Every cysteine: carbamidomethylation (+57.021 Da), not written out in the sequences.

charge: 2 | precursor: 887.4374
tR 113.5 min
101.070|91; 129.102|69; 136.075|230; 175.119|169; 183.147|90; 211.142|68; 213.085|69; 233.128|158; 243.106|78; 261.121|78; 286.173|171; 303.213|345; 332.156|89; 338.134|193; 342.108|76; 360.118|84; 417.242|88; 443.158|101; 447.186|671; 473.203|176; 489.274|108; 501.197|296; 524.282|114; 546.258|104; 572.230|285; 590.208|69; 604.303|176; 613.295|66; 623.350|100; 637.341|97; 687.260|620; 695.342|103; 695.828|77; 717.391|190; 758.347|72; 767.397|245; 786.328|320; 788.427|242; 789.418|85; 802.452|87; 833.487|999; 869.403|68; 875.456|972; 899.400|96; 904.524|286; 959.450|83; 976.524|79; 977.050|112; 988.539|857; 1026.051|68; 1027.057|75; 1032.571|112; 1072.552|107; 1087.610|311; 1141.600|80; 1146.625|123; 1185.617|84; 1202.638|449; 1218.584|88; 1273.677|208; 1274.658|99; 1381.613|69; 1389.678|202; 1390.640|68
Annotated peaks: 175.119 -> y1 +R; 303.213 -> y2 +K; 489.274 -> y4 +AD; 604.303 -> y5 +D; 717.391 -> y6 +I; 788.427 -> y7 +A; 875.456 -> y8 +S; 988.539 -> y9 +I; 1087.610 -> y10 +V; 1202.638 -> y11 +D; 1273.677 -> y12 +A; 637.341 -> y12++; 767.397 -> y14++ +PY; 338.134 -> b3 +[Gln->pyro-Glu]-QEP; 501.197 -> b4 +Y; 572.230 -> b5 +A; 687.260 -> b6 +D; 786.328 -> b7 +V; 1185.617 -> y11-NH3; 213.085 -> a2; 473.203 -> a4; 233.128 -> int PY-CO; 261.121 -> int PY; 447.186 -> int PYAD; 546.258 -> int PYADV; 101.070 -> imm(Q); 136.075 -> imm(Y)
Candidate peptides:
* [Gln->pyro-Glu]-QEPYADVISAIDADKR [confident]
Mods: cyclisation to pyroglutamate on the N-terminus; Elemental formula: C77H120N20O28; Calculated monoisotopic mass: 1772.8581 Da; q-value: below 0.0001; Neutral mass: 1772.860 Da; Residues the ladder does not order: Q1-E2, A13-D14
Likely co-fragmented peptide: ETM[Oxidation]TEVYRPLYLNQAPLVFTTR, 3+, precursor 886.79. Ions: 524.282 -> y4; 623.350 -> y5; 833.487 -> y7; 904.524 -> y8; 1146.625 -> y10

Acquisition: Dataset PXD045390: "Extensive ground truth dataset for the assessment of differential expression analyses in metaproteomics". The proteins underwent trypsin digestion. The instrument in this experiment was Orbitrap Exploris 480; ions were fragmented by HCD.